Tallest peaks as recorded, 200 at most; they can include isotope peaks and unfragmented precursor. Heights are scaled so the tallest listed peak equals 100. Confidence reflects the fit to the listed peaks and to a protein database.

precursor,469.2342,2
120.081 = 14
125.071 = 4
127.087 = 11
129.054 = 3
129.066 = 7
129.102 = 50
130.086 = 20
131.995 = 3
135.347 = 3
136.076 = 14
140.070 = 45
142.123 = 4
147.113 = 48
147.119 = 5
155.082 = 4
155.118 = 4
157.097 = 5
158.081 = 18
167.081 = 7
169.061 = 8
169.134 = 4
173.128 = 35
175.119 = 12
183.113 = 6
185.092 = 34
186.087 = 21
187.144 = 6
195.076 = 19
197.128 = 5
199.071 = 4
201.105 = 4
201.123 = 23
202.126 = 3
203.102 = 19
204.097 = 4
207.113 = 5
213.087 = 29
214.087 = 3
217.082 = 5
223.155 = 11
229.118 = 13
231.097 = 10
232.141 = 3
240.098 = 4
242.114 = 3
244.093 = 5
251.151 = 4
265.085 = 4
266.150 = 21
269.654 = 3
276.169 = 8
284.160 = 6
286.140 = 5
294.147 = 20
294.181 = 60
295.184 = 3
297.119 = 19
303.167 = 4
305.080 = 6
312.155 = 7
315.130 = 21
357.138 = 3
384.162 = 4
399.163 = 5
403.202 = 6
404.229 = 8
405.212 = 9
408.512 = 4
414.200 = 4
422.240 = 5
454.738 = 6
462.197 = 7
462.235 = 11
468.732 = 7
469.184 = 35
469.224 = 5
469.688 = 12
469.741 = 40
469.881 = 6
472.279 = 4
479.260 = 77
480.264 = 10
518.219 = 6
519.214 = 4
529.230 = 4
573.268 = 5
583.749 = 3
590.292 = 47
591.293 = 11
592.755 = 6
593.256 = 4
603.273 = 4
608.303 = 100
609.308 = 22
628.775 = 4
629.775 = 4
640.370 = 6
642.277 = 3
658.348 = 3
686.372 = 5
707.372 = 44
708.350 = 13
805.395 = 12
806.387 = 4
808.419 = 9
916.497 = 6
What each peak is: 147.113 y1 +K | 294.181 y2 +F | 422.240 y3 +Q | 479.260 y4 +G | 608.303 y5 +E | 707.372 y6 +V | 808.419 y7 +T | 231.097 b2 +ET | 129.102 y1-H2O | 130.086 y1-NH3 | 276.169 y2-H2O | 404.229 y3-H2O | 405.212 y3-NH3 | 462.235 y4-NH3 | 590.292 y5-H2O | 213.087 b2-H2O | 312.155 b3-H2O | 203.102 a2 | 173.128 TV-CO internal | 183.113 TV-H2O internal | 186.087 GQ internal | 201.123 TV internal | 229.118 VE internal | 286.140 VEG internal | 297.119 EGQ-H2O internal | 315.130 EGQ internal | 414.200 VEGQ internal | 462.197 EGQF internal | 120.081 imm F | 202.126 TV internal isotope | 214.087 b2-H2O isotope | 295.184 y2 isotope | 480.264 y4 isotope | 591.293 y5-H2O isotope | 609.308 y5 isotope
ID: ETVEGQFK
Estimated probability: 0.99
Molecular formula: C41H64N10O15
Backbone bonds with an ion: 7 of 7
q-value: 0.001
Source protein: MRG domain-containing protein (AXG93_2646s1010, A0A176W4R8)
Organism: Marchantia polymorpha
Measured neutral mass: 936.454 Da

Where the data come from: The material is from Marchantia polymorpha. Protein cleavage by trypsin. The instrument was Orbitrap Exploris 480, and the fragmentation method was HCD.